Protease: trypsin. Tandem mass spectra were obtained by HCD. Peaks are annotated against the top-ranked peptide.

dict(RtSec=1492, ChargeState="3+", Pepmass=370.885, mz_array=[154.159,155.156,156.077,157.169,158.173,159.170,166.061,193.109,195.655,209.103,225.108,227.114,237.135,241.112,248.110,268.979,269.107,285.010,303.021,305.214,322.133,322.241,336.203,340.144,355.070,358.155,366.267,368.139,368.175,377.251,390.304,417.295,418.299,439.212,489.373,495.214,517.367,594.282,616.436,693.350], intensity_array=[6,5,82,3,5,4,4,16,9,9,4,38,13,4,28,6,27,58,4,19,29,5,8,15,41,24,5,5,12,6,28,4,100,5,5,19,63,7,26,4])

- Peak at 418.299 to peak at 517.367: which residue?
  It works out to 99.068, which fits valine (V) (residue mass 99.068).

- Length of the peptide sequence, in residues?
  Its length is 7 residues.

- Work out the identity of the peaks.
  156.077 y(1)
227.114 y(2)
358.155 y(3)
495.214 y(4)
248.110 y(4)²⁺
594.282 y(5)
693.350 y(6)
418.299 b(1)
517.367 b(2)
616.436 b(3)
377.251 b(4)²⁺
209.103 y(2)-H2O
340.144 y(3)-H2O
390.304 a(1)
489.373 a(2)
237.135 internal VH
241.112 internal HM-CO
269.107 internal HM
336.203 internal VVH
368.175 internal VHM
439.212 internal VHMA
305.214 intact tag

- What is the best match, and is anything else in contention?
  [TMTpro]-IVVHMAH - very high, 99%

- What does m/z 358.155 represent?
  m/z 358.155, ion y(3), the last 3 residues (MAH), charge 1+.

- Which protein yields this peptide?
  Acetyl-CoA acetyltransferase, mitochondrial (Acat1, Q8QZT1), residues 391 to 397.